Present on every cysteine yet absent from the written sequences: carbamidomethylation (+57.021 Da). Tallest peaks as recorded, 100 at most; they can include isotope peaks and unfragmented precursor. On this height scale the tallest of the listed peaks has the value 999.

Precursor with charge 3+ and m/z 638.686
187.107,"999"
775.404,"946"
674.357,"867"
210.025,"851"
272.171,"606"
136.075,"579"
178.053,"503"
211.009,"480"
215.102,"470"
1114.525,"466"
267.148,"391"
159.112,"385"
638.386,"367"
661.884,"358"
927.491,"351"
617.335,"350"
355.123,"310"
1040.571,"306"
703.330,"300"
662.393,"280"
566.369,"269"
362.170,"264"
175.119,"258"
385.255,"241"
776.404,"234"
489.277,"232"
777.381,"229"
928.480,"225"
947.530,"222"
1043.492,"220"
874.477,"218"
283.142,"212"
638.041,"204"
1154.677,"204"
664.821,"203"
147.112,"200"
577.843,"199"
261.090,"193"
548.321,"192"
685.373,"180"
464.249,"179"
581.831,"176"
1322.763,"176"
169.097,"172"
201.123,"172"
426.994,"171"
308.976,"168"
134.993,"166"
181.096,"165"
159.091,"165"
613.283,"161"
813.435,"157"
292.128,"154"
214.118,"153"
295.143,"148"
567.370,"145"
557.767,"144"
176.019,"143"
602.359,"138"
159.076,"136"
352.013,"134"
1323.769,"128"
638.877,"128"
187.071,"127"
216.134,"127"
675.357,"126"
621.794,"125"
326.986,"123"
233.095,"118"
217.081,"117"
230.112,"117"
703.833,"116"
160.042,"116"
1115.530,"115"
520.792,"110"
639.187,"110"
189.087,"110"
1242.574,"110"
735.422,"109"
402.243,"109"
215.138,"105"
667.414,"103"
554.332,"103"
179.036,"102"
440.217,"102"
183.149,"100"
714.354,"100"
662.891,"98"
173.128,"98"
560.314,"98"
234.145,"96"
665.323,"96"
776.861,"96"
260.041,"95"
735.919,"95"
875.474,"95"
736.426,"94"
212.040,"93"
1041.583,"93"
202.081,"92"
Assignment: MEIKPGLSALVTGGASGIGR
Estimated confidence: firm, 99%
Other contenders: n/a
Mods: none; Elemental formula: C82H144N24O26S; Theoretical neutral mass: 1913.0404 Da; Bond coverage: 10 of 19; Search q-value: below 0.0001; Measured neutral mass: 1913.036 Da
Peak labels:
175.119	y1
233.095	a2
261.090	b2
402.243	y4
464.249	b9²⁺
489.277	y5
520.792	b10²⁺
560.314	y6
617.335	y7
674.357	y8
675.357	y8 13C
775.404	y9
776.404	y9 13C
874.477	y10
875.474	y10 13C
927.491	b9
1040.571	b10
1041.583	b10 13C

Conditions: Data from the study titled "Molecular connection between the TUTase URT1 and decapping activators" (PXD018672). The sample was prepared from Arabidopsis thaliana. The digesting enzyme was trypsin.